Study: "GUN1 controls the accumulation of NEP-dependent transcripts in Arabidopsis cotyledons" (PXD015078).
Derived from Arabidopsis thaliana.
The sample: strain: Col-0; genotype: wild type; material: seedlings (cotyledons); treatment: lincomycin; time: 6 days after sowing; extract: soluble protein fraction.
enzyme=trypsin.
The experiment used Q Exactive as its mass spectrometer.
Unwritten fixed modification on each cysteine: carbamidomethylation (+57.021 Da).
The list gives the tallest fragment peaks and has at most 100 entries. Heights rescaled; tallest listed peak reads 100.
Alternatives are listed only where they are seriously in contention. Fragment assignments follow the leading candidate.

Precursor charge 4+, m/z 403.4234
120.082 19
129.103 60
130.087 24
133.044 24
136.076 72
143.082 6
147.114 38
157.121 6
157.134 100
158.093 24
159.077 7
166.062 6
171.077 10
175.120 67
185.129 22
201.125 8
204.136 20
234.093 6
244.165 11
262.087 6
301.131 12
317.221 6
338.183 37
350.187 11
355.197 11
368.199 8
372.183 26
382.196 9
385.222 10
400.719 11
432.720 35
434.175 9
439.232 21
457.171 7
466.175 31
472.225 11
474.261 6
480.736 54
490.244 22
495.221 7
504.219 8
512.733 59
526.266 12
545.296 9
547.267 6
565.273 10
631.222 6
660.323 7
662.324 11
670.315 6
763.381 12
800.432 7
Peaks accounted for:
ion	m/z
imm. Y	136.076
y1-NH3	158.093
y1	175.120
b2	301.131
y2	338.183
y3	439.232
b8-H2O^2	457.171
b8^2	466.175
y4	526.266
y5-H2O	565.273
y6-H2O	662.324
Best hit: YHGHSM[+15.9949]SDPGSTYR, probability 0.90
Elemental formula: C67H95N21O24S; Theoretical neutral mass: 1609.6580 Da; Error: +4.1 ppm; Intensity explained: 29%; Bonds covered: 6 of 13; Neutral mass: 1609.664 Da